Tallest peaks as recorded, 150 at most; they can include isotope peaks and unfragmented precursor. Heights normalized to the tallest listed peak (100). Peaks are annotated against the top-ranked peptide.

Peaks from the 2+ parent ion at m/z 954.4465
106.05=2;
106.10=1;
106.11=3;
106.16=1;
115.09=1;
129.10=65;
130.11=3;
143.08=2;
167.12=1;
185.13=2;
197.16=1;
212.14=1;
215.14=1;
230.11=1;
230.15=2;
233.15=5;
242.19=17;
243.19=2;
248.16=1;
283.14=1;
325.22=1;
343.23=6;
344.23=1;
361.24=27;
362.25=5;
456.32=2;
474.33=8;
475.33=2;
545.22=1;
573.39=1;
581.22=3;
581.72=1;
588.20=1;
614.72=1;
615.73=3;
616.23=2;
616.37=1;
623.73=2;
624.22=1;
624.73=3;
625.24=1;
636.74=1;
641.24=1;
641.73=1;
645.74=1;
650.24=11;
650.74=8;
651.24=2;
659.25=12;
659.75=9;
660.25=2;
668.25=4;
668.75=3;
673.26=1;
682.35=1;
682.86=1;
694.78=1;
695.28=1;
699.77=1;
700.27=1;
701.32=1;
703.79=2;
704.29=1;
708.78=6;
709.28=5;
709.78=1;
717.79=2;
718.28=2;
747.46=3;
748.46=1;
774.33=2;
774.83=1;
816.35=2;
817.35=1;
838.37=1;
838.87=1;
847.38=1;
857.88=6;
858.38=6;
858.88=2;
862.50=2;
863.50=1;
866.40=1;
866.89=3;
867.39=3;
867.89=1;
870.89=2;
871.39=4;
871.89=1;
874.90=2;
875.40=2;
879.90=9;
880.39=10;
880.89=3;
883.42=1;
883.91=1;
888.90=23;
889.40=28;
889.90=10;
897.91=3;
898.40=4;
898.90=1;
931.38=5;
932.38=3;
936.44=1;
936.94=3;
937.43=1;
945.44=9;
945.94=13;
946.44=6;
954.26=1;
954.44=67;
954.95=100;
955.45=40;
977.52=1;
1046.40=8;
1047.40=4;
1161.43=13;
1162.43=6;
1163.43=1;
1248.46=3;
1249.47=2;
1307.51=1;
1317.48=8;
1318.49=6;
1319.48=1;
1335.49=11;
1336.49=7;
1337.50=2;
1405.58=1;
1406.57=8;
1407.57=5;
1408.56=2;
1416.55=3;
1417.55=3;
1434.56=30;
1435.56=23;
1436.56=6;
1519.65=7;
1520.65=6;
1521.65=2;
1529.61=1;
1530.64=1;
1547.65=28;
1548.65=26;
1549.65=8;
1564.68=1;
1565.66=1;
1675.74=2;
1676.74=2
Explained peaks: 115.09 [a2], 143.08 [b2], 212.14 [internal KT-H2O], 215.14 [y2-H2O], 230.11 [b3], 230.15 [internal KT], 233.15 [y2], 242.19 [internal IK], 243.19 [internal IK iso1], 283.14 [b4-H2O], 343.23 [y3-H2O], 361.24 [y3], 362.25 [y3 iso1], 456.32 [y4-H2O], 474.33 [y4], 475.33 [y4 iso1], 545.22 [b6], 573.39 [y5], 581.22 [b11²⁺], 581.72 [b11²⁺ iso1], 615.73 [b12-H2O²⁺], 616.23 [b12-H2O²⁺ iso1], 624.73 [b12²⁺], 625.24 [b12²⁺ iso1], 659.25 [b13-H2O²⁺], 659.75 [b13-H2O²⁺ iso1], 660.25 [b13-H2O²⁺ iso2], 668.25 [b13²⁺], 668.75 [b13²⁺ iso1], 701.32 [b7], 708.78 [b14-H2O²⁺], 709.28 [b14-H2O²⁺ iso1], 709.78 [b14-H2O²⁺ iso2], 717.79 [b14²⁺], 747.46 [y7], 748.46 [y7 iso1], 774.33 [b15²⁺], 774.83 [b15²⁺ iso1], 816.35 [b8], 817.35 [b8 iso1], 838.37 [b16²⁺], 838.87 [b16²⁺ iso1], 879.90 [b17-H2O²⁺], 880.39 [b17-H2O²⁺ iso1], 880.89 [b17-H2O²⁺ iso2], 888.90 [b17²⁺], 889.40 [b17²⁺ iso1], 889.90 [b17²⁺ iso2], 931.38 [b9], 932.38 [b9 iso1], 945.44 [parent-H2O²⁺], 945.94 [parent-H2O²⁺ iso1], 946.44 [parent-H2O²⁺ iso2], 954.44 [parent²⁺], 954.95 [parent²⁺ iso1], 955.45 [parent²⁺ iso2], 977.52 [y9], 1046.40 [b10], 1047.40 [b10 iso1], 1161.43 [b11], 1162.43 [b11 iso1], 1163.43 [b11 iso2], 1248.46 [b12], 1249.47 [b12 iso1], 1317.48 [b13-H2O], 1318.49 [b13-H2O iso1], 1319.48 [b13-H2O iso2], 1335.49 [b13], 1336.49 [b13 iso1], 1337.50 [b13 iso2], 1406.57 [a14], 1407.57 [a14 iso1], 1416.55 [b14-H2O], 1417.55 [b14-H2O iso1], 1434.56 [b14], 1435.56 [b14 iso1], 1436.56 [b14 iso2], 1519.65 [a15], 1520.65 [a15 iso1], 1521.65 [a15 iso2], 1547.65 [b15], 1548.65 [b15 iso1], 1549.65 [b15 iso2], 1675.74 [b16], 1676.74 [b16 iso1]
Match: AASAEDRDDDDSSVIKTI (very strong)
Modifications: none
Calculated monoisotopic mass: 1906.8756 Da
Mass error: +1.5 ppm
Intensity explained: 79%
Cleavages seen: 14 of 17
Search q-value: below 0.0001
Taxon: Akkermansia muciniphila
Precursor neutral mass: 1906.878 Da

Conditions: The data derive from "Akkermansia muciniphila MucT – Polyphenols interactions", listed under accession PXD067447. The sample material stems from Akkermansia muciniphila ATCC BAA-835. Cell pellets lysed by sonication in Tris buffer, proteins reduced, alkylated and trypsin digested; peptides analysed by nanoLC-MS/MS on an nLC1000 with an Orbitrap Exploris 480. Recorded for this sample: strain: MucT (ATCC BAA-835); material: cells; medium: basal medium; treatment: vehicle control; time: 21 h. The peptides result from digestion with trypsin. Fragmentation by HCD; spectra measured on Orbitrap Exploris 480.